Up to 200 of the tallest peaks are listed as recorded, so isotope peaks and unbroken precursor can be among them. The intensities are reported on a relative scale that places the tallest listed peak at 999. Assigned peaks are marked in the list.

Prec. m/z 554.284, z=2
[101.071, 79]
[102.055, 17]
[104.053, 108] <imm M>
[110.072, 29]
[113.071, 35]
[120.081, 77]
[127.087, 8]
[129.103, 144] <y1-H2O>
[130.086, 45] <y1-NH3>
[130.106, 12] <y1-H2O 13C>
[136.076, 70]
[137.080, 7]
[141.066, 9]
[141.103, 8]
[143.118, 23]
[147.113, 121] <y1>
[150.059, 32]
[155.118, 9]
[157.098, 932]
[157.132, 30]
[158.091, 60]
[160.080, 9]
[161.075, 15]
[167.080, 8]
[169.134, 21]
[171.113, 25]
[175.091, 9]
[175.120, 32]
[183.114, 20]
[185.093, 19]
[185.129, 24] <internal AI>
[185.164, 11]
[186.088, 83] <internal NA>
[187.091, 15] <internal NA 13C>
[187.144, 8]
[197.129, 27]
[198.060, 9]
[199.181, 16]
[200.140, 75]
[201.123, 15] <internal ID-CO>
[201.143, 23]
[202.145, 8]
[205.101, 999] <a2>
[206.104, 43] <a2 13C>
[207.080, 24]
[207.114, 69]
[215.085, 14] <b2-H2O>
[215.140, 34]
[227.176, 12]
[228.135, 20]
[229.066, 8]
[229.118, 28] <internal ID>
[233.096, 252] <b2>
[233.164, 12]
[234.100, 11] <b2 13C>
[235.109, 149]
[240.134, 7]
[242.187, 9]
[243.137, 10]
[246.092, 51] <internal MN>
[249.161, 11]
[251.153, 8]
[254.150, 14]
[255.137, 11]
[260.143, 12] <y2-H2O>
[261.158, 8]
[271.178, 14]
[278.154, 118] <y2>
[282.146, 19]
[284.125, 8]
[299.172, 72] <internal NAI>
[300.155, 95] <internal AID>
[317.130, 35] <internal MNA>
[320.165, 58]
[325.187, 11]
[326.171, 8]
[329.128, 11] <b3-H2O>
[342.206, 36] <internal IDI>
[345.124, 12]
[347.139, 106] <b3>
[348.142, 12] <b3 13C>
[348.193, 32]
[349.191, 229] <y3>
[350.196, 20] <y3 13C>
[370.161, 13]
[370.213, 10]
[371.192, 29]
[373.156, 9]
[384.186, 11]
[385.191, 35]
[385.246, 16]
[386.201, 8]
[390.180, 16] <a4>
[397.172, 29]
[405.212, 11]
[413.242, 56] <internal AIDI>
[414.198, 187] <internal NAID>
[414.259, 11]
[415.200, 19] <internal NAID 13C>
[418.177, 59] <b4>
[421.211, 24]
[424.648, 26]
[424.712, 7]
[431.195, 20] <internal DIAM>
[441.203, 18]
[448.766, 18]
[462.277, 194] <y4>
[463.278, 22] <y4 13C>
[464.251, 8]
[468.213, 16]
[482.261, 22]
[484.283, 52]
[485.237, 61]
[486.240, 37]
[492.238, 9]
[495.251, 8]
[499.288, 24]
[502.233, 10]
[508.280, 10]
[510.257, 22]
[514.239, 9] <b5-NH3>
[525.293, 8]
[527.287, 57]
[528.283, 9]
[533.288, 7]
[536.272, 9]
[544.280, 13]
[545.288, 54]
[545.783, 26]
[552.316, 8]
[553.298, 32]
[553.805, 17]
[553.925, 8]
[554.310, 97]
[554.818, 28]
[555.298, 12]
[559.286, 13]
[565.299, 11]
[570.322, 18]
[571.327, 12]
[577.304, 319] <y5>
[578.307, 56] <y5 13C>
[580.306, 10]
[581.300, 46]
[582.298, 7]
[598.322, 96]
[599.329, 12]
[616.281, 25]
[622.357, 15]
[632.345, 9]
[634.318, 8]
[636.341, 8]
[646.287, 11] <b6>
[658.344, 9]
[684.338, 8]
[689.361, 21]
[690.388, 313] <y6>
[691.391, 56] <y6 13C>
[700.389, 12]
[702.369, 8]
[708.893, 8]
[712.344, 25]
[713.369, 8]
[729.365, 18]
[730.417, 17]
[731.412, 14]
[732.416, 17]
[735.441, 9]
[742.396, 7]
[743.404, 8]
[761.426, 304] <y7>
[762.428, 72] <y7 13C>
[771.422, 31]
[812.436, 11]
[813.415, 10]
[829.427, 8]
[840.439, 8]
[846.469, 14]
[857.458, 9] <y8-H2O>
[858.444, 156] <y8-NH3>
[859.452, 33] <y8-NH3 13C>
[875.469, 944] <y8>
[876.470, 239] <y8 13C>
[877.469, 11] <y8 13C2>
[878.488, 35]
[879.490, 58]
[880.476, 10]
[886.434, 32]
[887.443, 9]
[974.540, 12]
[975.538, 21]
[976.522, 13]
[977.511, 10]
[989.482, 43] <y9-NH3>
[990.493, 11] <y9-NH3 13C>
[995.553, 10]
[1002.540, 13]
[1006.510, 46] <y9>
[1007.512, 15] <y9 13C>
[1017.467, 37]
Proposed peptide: TMNAIDIAMK
Chance of being right: 99%
Modifications: none
Calculated monoisotopic mass: 1106.5464 Da
Backbone bonds with an ion: 9 of 9
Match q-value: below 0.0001
Source protein: Glutamate-1-semialdehyde 2,1-aminomutase (hemL, Q6M0P5)
Precursor neutral mass: 1106.553 Da

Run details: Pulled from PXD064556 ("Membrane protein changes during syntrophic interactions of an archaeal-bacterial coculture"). The study covers Nitratidesulfovibrio vulgaris str. Hildenborough and Methanococcus maripaludis S2. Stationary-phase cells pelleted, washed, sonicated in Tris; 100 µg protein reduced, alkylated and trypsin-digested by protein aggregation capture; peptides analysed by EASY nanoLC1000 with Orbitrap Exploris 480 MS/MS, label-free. Experimental condition: material: whole cells; medium: CCMA medium, anaerobic, 37 °C; time: stationary phase. Digestion: trypsin. MS2 spectra: HCD, acquired on Orbitrap Exploris 480.